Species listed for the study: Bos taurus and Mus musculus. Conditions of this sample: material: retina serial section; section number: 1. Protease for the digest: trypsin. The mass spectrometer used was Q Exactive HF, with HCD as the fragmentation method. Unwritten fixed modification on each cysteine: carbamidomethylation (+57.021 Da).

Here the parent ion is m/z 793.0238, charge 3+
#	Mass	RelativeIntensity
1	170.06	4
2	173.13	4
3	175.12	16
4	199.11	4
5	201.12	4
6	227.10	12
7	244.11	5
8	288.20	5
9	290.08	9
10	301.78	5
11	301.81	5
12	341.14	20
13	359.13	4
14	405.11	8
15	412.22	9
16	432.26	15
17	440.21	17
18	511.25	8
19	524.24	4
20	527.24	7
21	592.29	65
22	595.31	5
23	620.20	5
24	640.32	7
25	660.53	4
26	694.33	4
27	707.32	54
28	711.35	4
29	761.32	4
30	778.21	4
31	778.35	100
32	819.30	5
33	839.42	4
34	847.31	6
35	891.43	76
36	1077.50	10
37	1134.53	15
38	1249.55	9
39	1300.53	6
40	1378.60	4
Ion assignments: a2 at 173.13; y1 at 175.12; internal PE-CO at 199.11; b2 at 201.12; internal PE at 227.10; internal GW at 244.11; y2 at 288.20; internal CE at 290.08; internal PEN at 341.14; internal DGW at 359.13; internal CED at 405.11; y4 at 432.26; internal PENV at 440.21; internal PENVA at 511.25; b5-NH3 at 524.24; y5 at 592.29; b6 at 640.32; b7-NH3 at 694.33; y6 at 707.32; y7-NH3 at 761.32; y7 at 778.35; b9 at 839.42; y8 at 891.43; y9 at 1077.50; y10 at 1134.53; y11 at 1249.55; b13 at 1300.53; y12 at 1378.60
Matches: {"LSPENVAGACEDGWLADCGSLR": 0.99}
Mods: only the fixed ones; Calculated mass: 2376.0474 Da; Error: +0.9 ppm; Explained intensity: 89%; Source protein: Rod cGMP-specific 3',5'-cyclic phosphodiesterase subunit beta (Pde6b, P23440); Organism: Mus musculus; Measured neutral mass: 2376.050 Da